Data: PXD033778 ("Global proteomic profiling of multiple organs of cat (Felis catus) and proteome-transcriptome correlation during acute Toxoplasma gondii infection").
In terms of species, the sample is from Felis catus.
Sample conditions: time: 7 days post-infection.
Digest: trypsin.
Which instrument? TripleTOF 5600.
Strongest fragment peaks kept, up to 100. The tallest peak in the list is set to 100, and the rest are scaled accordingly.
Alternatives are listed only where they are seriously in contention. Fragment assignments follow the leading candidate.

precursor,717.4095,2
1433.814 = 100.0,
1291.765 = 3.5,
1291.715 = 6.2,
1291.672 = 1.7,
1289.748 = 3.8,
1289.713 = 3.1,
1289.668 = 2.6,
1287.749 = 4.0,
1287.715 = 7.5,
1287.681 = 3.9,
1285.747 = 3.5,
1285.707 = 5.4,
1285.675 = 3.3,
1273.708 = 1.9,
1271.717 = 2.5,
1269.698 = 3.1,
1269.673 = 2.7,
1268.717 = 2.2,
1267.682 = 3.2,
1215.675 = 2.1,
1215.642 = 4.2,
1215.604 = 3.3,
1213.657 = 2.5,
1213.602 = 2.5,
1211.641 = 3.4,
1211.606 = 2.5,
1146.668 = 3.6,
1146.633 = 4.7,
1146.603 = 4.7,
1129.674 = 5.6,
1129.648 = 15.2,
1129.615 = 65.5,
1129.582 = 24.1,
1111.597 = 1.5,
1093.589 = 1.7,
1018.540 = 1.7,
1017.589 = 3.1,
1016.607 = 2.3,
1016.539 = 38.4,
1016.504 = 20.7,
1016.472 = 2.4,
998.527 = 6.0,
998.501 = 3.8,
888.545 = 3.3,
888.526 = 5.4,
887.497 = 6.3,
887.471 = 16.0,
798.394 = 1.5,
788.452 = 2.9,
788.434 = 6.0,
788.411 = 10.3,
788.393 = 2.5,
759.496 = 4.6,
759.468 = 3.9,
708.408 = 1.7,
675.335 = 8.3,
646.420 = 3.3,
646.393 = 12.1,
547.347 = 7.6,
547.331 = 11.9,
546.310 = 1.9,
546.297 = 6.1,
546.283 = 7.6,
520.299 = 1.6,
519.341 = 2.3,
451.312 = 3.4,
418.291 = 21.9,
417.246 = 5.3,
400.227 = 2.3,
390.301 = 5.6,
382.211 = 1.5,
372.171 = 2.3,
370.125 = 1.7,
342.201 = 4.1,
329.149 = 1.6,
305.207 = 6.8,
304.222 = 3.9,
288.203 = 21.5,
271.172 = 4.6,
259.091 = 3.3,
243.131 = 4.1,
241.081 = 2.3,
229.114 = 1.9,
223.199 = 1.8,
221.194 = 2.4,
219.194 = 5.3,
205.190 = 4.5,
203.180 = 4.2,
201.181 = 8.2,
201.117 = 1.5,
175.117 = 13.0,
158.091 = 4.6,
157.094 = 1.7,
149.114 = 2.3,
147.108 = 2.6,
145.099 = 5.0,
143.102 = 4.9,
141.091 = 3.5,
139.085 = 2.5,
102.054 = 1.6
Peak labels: 175.117 -> y1, 288.203 -> y2, 417.246 -> y3, 546.283 -> y4, 675.335 -> y5, 788.411 -> y6, 887.471 -> y7, 1016.539 -> y8, 418.291 -> b1, 547.331 -> b2, 646.420 -> b3, 759.496 -> b4, 888.526 -> b5, 1017.589 -> b6, 1146.633 -> b7, 158.091 -> y1-NH3, 271.172 -> y2-NH3, 400.227 -> y3-NH3, 998.527 -> y8-H2O, 390.301 -> a1, 519.341 -> a2, 708.408 -> p-H2O^2+, 1433.814 -> p, 342.201 -> internal-EVL, 102.054 -> immonium E
Matches:
  (+304.21)-IEVLEEELR - 0.99
Mods: an iTRAQ 8-plex tag on the N-terminus | Chemical formula: C56[13C]7H108N15[15N]O21 | Calculated mass: 1432.8080 Da | Mass error: -2.5 ppm | Bonds covered: 8 of 8 | From protein: SH3 domain-containing protein (DSP, A0ABI7XPD1) | Residues: 1043-1051 | Protein's organism: Felis catus | Measured neutral mass: 1432.804 Da | Order not fixed by the main ion series: none